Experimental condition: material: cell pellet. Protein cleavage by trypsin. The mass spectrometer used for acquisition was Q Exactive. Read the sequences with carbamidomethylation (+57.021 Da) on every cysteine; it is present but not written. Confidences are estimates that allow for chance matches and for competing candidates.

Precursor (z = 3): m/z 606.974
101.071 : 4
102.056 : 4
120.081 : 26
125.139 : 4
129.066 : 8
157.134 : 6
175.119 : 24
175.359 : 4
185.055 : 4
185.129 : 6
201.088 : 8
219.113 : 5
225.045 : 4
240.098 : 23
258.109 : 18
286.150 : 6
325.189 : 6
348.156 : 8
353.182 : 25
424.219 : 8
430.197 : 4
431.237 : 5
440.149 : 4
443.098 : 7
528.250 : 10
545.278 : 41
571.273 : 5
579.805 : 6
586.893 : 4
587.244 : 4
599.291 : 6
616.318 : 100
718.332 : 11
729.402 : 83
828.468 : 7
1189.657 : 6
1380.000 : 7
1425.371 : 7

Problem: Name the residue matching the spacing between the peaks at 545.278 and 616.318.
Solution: The separation is 71.040, consistent with alanine (A) at residue mass 71.037.

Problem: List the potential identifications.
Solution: EQIAEFADSVIANQQR
Match probability: 99%

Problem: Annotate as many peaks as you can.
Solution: 616.32: y5+, 729.40: y6+, 545.28: y4+, 120.08: imm(F), 353.18: b3-H2O+, 175.12: y1+, 240.10: b2-H2O+, 258.11: b2+, 528.25: y4-NH3+, 424.22: b4-H2O+, 348.16: internal AEF, 201.09: internal AE, 828.47: y7+, 599.29: y5-NH3+, 286.15: y2-NH3+, 157.13: internal IA-CO, 185.13: internal IA, 219.11: internal FA, 431.24: y3+, 571.27: b5+, 101.07: imm(Q), 102.06: a1+

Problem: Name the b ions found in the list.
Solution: b2 and b5.

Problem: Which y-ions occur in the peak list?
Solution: y1, y3, y4, y5, y6 and y7.

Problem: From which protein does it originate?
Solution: Alcohol dehydrogenase iron-type/glycerol dehydrogenase GldA domain-containing protein (HMPREF9195_01866, A0AA87NKV4, Treponema medium), residues 333 to 348.

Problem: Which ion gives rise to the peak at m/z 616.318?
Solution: The identity of the m/z 616.318 peak is y5+: the last 5 residues (ANQQR), charge 1+.